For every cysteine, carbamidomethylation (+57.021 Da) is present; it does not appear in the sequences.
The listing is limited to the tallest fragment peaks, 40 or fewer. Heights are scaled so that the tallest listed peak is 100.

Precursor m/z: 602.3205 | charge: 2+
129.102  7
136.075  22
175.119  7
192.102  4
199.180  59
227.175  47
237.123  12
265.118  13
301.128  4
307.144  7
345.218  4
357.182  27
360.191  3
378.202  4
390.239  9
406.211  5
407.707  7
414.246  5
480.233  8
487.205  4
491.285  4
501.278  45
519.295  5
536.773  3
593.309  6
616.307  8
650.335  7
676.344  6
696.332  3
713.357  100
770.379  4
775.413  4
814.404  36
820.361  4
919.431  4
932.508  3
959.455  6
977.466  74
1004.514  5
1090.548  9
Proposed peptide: ILYTPDSPAAR (very high, 99%)
Mods: none; Molecular formula: C54H86N14O17; Monoisotopic mass: 1202.6295 Da; Error: -2.6 ppm; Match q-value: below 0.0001; Neutral mass: 1202.626 Da; Residues whose order the peaks leave open: P8-A10
Matched peaks:
175.119	y1
414.246	y4
501.278	y5
616.307	y6
713.357	y7
357.182	y7++
814.404	y8
407.707	y8++
977.466	y9
1090.548	y10
227.175	b2
390.239	b3
491.285	b4
696.332	y7-NH3
959.455	y9-H2O
480.233	y9-H2O++
536.773	y10-H2O++
199.180	a2
237.123	internal-YT-CO
265.118	internal-YT
360.191	internal-LYT-H2O
378.202	internal-LYT
136.075	immonium Y

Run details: The biological source of the sample is Homo sapiens. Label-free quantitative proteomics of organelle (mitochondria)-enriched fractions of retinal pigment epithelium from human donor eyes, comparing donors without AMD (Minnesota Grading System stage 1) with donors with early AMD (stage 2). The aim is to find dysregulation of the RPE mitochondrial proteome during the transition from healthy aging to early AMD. Recorded for this sample: material: retinal pigment epithelium, organelle-enriched fraction; clinical group: early AMD (Minnesota Grading System stage 2). Protein cleavage by trypsin. Which instrument? Orbitrap Fusion Lumos.